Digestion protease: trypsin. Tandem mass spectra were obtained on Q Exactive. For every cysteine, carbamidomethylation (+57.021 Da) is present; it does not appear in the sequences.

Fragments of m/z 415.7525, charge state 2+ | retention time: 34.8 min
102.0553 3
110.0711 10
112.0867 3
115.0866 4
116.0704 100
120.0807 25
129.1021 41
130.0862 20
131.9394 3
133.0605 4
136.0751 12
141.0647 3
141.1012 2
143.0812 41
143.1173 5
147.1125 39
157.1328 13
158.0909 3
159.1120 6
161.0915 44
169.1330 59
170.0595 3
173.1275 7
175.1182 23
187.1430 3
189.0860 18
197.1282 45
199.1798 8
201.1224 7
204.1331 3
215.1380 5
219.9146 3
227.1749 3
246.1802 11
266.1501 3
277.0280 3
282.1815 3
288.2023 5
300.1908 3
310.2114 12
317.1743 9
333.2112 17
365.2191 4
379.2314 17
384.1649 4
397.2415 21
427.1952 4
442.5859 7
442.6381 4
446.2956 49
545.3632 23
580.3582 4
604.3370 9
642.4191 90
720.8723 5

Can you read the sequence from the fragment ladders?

Precursor record: m/z 415.7525 | charge 2+ | neutral mass 829.490 Da.

Stepping through the y ions from the C-terminus, beginning from water plus a proton (19.018):
y1 147.1125: +128.0947 = K
y2 246.1802: +99.0677 = V
y3 333.2112: +87.0310 = S
y4 446.2956: +113.0844 = L/I
y5 545.3632: +99.0676 = V
y6 642.4191: +97.0559 = P
The last y ion falls 188.08 short of MH+, which corresponds to a gap, perhaps G + M, or S + T

The steps fix (188.08 Da)PVLSVK, where a mass stands for residues that they leave open. L = Leu or Ile.

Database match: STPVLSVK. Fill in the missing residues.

188.08 Da is ST, whose residues add up to 188.080.
The whole peptide comes to 829.491 Da, against 829.490 measured.

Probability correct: 99%
Explained peaks:
129.1021,y1-H2O
130.0862,y1-NH3
147.1125,y1
161.0915,a2
189.0860,b2
215.1380,y4-NH3++
246.1802,y2
282.1815,internal VLS-H2O
300.1908,internal VLS
310.2114,internal PVL
333.2112,y3
397.2415,internal PVLS
446.2956,y4
545.3632,y5
642.4191,y6